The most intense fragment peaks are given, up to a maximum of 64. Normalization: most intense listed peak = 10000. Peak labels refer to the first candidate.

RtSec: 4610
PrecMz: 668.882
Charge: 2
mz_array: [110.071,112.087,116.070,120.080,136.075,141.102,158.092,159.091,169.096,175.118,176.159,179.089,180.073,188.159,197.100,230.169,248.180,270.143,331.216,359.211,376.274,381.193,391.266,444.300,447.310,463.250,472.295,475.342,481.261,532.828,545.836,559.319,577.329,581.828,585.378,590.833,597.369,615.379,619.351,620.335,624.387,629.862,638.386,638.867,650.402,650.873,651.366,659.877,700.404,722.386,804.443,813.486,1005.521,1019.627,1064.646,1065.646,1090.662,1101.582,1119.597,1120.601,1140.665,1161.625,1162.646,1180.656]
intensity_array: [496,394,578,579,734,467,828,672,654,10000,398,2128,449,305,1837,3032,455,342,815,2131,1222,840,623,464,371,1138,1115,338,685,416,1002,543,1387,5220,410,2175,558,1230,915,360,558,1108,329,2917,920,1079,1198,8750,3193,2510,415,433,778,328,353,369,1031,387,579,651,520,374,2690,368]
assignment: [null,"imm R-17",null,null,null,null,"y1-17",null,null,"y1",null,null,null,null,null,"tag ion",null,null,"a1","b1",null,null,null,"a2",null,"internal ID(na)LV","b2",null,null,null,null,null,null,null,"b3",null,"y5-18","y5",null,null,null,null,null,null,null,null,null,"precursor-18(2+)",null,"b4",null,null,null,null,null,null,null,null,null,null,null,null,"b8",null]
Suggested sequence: (tmt)-EIIDLVLDR + a sodium ion in place of a proton (+21.982 Da) (site open) [0.90]

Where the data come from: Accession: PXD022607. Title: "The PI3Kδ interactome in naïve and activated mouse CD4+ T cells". The material is from Mus musculus. Experimental condition: material: CD4+ T cell blasts; extract: streptavidin affinity purification; mixed: p110δ-AviTag vs control pull-down, unstimulated vs TCR-stimulated. The proteins were cleaved with trypsin. Mass spectrometer Q Exactive Plus, fragmentation HCD.